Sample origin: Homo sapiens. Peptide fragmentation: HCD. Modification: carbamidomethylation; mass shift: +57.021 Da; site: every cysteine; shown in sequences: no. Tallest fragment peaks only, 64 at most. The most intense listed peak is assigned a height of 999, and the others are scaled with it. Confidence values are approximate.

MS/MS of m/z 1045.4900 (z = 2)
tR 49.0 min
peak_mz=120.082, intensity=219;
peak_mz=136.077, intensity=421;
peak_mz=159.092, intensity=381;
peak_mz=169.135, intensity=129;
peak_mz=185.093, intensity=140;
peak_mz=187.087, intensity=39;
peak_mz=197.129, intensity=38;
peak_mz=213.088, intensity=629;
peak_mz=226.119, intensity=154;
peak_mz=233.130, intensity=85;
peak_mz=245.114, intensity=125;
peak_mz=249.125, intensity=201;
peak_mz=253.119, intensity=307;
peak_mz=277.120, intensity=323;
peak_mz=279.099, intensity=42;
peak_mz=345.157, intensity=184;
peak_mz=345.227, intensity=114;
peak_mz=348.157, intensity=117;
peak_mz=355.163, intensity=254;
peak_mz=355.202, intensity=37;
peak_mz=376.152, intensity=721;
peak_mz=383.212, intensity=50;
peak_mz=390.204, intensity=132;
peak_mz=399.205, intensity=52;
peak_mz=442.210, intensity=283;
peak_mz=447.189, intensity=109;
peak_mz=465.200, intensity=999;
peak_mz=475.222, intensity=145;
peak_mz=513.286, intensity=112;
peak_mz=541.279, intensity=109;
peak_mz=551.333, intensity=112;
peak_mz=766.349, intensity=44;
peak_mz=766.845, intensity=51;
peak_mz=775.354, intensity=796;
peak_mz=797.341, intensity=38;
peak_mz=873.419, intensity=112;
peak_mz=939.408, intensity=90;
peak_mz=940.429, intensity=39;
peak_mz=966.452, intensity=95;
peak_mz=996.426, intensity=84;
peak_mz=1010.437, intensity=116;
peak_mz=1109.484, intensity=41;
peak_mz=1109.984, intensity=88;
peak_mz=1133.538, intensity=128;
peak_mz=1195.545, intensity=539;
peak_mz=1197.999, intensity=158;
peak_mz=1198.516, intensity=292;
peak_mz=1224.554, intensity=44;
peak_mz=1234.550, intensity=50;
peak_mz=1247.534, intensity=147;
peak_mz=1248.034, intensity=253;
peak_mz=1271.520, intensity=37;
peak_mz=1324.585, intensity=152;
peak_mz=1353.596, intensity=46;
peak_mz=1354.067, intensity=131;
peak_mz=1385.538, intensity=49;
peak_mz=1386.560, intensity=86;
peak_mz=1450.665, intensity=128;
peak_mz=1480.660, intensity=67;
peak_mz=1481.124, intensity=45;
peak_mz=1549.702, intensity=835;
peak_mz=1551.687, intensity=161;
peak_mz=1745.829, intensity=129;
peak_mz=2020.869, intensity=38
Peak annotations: 345.227 y3 | 1195.545 y10 | 1324.585 y11 | 1549.702 y13 | 775.354 y13++ | 1745.829 y15 | 873.419 y15++ | 966.452 y16++ | 345.157 b3 | 442.210 b4 | 541.279 b5 | 766.349 y13-H2O++ | 766.845 y13-NH3++ | 513.286 a5 | 355.163 int. PQE | 383.212 int. WPV | 136.077 imm. Y | 159.092 imm. W
Peptide: SAWPVPQEPSMEYQDAVR
ID confidence: probable
Modified residues: none; Molecular formula: C92H136N24O30S; Calculated mass: 2088.9575 Da; Precursor error: +3.8 ppm; Bond coverage: 7 of 17; Protein match: Folylpolyglutamate synthase, mitochondrial (FPGS, Q05932); Position in protein: 33-50; Measured neutral mass: 2088.965 Da; Stretches of unproven order: S1-A2, P6-Q7, P9-D15, A16-R18